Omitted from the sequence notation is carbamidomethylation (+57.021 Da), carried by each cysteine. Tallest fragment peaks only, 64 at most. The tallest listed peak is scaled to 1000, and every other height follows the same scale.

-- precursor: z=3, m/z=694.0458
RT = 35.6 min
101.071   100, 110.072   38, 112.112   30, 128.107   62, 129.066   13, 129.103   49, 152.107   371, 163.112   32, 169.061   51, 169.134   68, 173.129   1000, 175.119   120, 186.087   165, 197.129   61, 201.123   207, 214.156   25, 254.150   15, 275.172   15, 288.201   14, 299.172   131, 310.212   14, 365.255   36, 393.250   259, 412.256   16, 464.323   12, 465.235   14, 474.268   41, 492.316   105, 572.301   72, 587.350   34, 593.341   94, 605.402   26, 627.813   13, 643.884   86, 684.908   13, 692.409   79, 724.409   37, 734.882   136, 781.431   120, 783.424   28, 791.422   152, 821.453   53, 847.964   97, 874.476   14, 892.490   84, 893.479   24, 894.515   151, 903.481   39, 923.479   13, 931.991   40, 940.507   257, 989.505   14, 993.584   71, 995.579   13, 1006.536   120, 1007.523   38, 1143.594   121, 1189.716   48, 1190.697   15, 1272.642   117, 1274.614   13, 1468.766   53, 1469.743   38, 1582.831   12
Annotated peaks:
173.129	a2
940.507	y16++
201.123	b2
186.087	int. GQ
791.422	y13++
734.882	y12++
299.172	int. GQL
1143.594	y10
175.119	y1
1006.536	y9
1272.642	y11
101.071	Imm-Q
847.964	y14++
593.341	y5
892.490	y8
692.409	y6
572.301	y10++
821.453	y7
1468.766	y12
931.991	y16-NH3++
903.481	y15-NH3++
110.072	Imm-H
412.256	int. GQLL
874.476	y8-H2O
310.212	int. LK[Crotonyl]
288.201	y2
989.505	y9-NH3
627.813	y11-H2O++
Candidates:
1) TVGQLLK[Crotonyl]EHNAEVTGFIR - 99%
Modified residues: crotonylation on K7
Mass error: +2.1 ppm
Cleavages seen: 13 of 17
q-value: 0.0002
Protein match: Elongation factor Ts (tsf, P0A6P3)
Location: 241-258
Protein's organism: Escherichia coli
Neutral mass: 2079.116 Da
Order taken from the database: T1-V2, G3-Q4, T14-F16

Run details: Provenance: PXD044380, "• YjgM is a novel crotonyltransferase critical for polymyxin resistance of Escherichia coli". The sample was taken from Escherichia coli. Sample details: material: whole-cell protein; genotype: wild type; extract: crotonyl-lysine peptide enrichment. Cleaved with trypsin. Acquired on Q Exactive with HCD.